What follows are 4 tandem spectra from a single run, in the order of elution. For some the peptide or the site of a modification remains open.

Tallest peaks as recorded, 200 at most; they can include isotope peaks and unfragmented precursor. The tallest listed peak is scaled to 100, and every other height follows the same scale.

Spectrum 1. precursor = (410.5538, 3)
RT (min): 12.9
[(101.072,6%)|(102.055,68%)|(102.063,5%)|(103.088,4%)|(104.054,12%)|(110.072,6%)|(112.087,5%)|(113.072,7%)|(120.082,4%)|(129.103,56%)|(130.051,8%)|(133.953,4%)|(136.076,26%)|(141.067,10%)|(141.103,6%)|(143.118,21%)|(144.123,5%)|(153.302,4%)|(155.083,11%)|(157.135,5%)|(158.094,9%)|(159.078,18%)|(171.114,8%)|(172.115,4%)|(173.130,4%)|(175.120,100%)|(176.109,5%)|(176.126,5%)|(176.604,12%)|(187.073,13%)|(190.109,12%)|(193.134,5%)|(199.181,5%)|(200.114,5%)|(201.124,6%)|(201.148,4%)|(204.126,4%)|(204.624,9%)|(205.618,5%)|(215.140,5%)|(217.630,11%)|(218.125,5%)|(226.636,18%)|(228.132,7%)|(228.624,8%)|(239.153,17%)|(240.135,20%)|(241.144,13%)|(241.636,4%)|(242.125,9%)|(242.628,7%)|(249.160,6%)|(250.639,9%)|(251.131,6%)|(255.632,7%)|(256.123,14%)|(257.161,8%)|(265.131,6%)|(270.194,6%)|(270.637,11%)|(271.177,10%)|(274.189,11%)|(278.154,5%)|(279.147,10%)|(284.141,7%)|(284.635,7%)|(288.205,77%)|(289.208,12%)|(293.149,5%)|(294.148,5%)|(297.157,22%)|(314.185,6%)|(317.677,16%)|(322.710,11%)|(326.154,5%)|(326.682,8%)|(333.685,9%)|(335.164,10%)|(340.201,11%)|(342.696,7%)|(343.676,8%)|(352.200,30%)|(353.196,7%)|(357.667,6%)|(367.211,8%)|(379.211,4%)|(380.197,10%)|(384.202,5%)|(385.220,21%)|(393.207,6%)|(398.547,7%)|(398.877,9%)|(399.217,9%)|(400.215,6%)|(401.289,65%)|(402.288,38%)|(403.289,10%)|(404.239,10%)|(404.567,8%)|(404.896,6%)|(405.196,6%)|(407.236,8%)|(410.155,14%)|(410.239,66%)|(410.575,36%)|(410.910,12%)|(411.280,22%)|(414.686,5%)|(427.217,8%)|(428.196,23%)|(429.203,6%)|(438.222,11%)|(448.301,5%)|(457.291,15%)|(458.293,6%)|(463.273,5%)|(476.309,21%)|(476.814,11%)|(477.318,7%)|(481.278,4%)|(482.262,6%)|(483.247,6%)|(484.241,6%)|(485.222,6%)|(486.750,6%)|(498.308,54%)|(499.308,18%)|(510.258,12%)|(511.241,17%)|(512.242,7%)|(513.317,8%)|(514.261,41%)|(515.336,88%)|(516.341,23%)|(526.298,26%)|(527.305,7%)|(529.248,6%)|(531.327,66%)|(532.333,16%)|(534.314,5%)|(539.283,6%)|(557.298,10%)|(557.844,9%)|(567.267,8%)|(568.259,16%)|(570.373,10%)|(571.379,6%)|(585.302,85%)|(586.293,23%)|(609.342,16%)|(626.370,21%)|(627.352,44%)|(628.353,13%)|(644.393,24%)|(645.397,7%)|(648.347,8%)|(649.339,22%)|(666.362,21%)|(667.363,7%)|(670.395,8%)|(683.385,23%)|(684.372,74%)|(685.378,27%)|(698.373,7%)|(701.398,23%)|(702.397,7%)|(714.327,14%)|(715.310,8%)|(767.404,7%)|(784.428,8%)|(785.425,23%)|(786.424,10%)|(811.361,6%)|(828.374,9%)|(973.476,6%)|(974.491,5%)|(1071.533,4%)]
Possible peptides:
1) (-17.03)-QKGMTGENLLR [fairly confident]
Assignments: Q immonium at 101.072, E immonium at 102.055, M immonium at 104.054, R-NH3 immonium at 112.087, y1-NH3 at 158.094, y1 at 175.120, y3^2 at 201.148, b2 at 240.135, b5-H2O^2 at 256.123, y2-NH3 at 271.177, b3-H2O at 279.147, b6-H2O^2 at 284.635, y2 at 288.205, y2 iso1 at 289.208, b3 at 297.157, y3 at 401.289, b4 at 428.196, b4 iso1 at 429.203, y9-H2O^2 at 486.750, y4-NH3 at 498.308, y4-NH3 iso1 at 499.308, b5-H2O at 511.241, b5-H2O iso1 at 512.242, y4 at 515.336, y4 iso1 at 516.341, b5 at 529.248, b6-H2O at 568.259, y5-H2O at 626.370, y5-NH3 at 627.352, y5-NH3 iso1 at 628.353, y6-H2O at 683.385, y6-NH3 at 684.372, y6-NH3 iso1 at 685.378, y6 at 701.398, y6 iso1 at 702.397, b7 at 715.310, y7-H2O at 784.428, y7-NH3 at 785.425, y7-NH3 iso1 at 786.424, y9-NH3 at 973.476
Likely also present: RLDEALEKVR/3 at m/z 410.24, with b2 at 270.194, y2 at 274.189, b3 at 385.220, y3 at 402.288, y4 at 531.327, b5 at 585.302

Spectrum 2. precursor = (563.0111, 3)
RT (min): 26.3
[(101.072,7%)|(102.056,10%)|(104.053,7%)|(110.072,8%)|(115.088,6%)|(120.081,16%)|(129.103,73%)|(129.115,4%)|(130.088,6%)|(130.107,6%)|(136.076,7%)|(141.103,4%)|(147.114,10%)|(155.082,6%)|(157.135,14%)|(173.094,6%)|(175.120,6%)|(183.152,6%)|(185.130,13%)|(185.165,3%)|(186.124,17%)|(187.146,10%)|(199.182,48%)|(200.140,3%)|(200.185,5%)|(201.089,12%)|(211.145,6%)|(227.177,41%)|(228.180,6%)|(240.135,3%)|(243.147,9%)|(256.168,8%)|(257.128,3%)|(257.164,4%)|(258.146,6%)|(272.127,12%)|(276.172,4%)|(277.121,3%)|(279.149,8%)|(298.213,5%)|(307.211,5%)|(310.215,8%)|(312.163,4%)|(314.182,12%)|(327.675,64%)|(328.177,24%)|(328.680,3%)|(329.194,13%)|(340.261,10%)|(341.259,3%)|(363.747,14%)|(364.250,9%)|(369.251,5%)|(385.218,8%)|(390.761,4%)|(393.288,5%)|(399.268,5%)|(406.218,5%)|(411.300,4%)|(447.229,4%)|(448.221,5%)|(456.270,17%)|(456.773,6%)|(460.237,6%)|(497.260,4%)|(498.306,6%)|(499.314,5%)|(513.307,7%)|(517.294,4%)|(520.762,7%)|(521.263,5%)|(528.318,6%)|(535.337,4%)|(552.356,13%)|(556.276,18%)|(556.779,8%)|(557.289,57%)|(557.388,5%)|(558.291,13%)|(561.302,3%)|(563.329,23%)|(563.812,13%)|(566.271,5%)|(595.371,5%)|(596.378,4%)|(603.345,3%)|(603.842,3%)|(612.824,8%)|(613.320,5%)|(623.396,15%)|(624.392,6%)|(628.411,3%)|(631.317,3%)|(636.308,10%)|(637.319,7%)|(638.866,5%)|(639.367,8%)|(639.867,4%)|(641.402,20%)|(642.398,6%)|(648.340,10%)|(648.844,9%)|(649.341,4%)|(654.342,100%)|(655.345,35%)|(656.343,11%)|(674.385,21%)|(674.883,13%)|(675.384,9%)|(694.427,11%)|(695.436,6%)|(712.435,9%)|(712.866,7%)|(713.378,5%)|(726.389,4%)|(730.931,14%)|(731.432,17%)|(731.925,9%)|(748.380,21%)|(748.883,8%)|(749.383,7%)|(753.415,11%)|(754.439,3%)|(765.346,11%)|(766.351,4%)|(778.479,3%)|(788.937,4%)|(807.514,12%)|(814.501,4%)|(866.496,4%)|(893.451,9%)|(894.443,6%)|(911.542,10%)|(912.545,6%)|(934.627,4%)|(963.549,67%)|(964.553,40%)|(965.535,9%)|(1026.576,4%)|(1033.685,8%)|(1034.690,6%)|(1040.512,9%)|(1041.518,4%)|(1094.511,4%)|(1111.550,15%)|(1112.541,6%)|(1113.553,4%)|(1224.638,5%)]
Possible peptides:
1) LLLAAGGKPIVPPMPGR [confident]
Assignments: M immonium at 104.053, R immonium at 129.115, int PG at 155.082, int LA-CO at 157.135, y1 at 175.120, int PI-CO at 183.152, int LA at 185.130, int GK at 186.124, a2 at 199.182, a2 iso1 at 200.185, int PI at 211.145, b2 at 227.177, b2 iso1 at 228.180, int GGK at 243.147, int LAA at 256.168, int AAGG at 257.128, y5^2 at 279.149, int LLA at 298.213, int PIV at 310.215, int AGGK at 314.182, y6^2 at 327.675, y6^2 iso1 at 328.177, y6^2 iso2 at 328.680, y3 at 329.194, b3 at 340.261, int LLAA at 369.251, b4-H2O at 393.288, b4 at 411.300, y4 at 460.237, y5 at 557.289, y5 iso1 at 558.291, y12^2 at 603.345, y12^2 iso1 at 603.842, y13^2 at 638.866, y13^2 iso1 at 639.367, y13^2 iso2 at 639.867, y6 at 654.342, y6 iso1 at 655.345, y6 iso2 at 656.343, y14^2 at 674.385, y14^2 iso1 at 674.883, y14^2 iso2 at 675.384, y15^2 at 730.931, y15^2 iso1 at 731.432, y7 at 753.415, y8 at 866.496, y9 at 963.549, y9 iso1 at 964.553, b11 at 1033.685, b11 iso1 at 1034.690
Likely also present: IKKEAAIAEAIAFKETEMQK/4 at m/z 563.06, with y1 at 147.114, y5 at 636.308, b6 at 641.402, y6 at 765.346, y8 at 1040.512, y9 at 1111.550, y10 at 1224.638

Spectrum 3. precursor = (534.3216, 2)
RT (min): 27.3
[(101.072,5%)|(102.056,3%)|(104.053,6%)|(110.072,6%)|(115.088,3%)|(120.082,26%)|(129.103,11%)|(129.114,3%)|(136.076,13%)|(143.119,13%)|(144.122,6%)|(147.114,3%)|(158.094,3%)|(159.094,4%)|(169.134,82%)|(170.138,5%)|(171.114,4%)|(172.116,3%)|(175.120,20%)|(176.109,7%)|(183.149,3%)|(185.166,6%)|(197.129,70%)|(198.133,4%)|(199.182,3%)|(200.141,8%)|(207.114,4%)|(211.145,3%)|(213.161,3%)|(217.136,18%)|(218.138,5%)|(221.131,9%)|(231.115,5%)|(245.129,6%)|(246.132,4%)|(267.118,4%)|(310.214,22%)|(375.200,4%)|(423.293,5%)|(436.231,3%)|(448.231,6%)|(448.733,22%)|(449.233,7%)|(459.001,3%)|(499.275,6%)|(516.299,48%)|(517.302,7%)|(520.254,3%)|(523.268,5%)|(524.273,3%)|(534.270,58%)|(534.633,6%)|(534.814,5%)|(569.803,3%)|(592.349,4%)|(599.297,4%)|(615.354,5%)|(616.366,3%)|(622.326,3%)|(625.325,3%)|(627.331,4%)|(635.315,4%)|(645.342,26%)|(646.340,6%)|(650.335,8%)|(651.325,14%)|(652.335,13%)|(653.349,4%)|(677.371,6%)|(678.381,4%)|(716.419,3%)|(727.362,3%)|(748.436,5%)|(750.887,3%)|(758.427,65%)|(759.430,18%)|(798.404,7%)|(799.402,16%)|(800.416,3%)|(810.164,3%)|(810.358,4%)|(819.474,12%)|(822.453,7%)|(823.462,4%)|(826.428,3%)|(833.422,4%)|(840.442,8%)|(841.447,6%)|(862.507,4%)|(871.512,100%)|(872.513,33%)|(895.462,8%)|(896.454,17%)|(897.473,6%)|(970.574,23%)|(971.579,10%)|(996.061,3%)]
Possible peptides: no reliable match

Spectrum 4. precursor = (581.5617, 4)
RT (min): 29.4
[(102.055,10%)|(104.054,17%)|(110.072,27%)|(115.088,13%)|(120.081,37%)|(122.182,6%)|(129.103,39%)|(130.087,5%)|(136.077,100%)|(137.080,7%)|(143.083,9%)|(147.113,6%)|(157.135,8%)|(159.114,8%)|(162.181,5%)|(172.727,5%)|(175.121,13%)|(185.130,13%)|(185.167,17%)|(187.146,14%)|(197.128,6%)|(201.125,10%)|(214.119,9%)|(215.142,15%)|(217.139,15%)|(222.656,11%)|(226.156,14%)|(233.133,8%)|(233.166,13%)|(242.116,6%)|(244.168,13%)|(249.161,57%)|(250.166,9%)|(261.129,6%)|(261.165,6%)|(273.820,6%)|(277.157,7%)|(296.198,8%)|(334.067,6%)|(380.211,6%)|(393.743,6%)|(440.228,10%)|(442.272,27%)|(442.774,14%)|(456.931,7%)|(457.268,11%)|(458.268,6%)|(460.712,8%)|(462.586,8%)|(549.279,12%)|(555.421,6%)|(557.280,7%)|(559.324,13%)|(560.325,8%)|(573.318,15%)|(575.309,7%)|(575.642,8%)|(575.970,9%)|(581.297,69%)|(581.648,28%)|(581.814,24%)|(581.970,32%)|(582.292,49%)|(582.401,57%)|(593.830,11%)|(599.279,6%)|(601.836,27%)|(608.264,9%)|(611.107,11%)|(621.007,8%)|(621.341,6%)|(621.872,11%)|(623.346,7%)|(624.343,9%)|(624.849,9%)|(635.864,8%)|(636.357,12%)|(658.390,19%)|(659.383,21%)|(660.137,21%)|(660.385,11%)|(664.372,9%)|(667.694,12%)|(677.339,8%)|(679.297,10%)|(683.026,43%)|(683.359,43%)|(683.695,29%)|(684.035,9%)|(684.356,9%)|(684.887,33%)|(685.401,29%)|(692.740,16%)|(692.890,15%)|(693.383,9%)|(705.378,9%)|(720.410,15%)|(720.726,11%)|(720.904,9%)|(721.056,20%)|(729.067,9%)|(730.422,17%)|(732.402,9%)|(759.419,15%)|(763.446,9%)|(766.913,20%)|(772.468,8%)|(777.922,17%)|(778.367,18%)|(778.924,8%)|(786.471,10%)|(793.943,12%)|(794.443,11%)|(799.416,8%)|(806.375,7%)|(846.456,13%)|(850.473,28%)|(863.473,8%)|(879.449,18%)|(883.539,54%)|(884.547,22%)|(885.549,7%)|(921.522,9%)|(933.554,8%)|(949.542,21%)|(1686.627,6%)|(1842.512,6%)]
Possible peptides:
1) YIGEHHFAPGSMLPKVEAALR [confident]
Assignments: E immonium at 102.055, M immonium at 104.054, H immonium at 110.072, F immonium at 120.081, Y immonium at 136.077, Y immonium iso1 at 137.080, y1 at 175.121, int PGS at 242.116, a2 at 249.161, a2 iso1 at 250.166, b2 at 277.157, y7^2 at 393.743, y8^2 at 442.272, y8^2 iso1 at 442.774, y13^3 at 456.931, y13^3 iso1 at 457.268, y5 at 559.324, y5 iso1 at 560.325, y16^3 at 575.309, y16^3 iso1 at 575.642, y17^3 at 621.007, y17^3 iso1 at 621.341, y12^2 at 636.357, y6 at 658.390, y19^3 at 683.026, y19^3 iso1 at 683.359, y19^3 iso2 at 683.695, y19^3 iso3 at 684.035, y13^2 at 684.887, y14^2 at 720.410, y20^3 at 720.726, y20^3 iso1 at 721.056, y7 at 786.471, y15^2 at 793.943, y15^2 iso1 at 794.443, y8 at 883.539, y8 iso1 at 884.547, y8 iso2 at 885.549

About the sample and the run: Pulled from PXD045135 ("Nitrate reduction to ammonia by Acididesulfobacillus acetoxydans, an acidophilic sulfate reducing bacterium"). The sample derives from Acididesulfobacillus acetoxydans. Recorded for this sample: strain: DSM 29876; material: cells; medium: anoxic basal medium with glycerol and yeast extract; time: mid-exponential phase; treatment: nitrate as electron acceptor (20 mM nitrate). The proteins underwent trypsin digestion. Measured on Orbitrap Exploris 480 (HCD).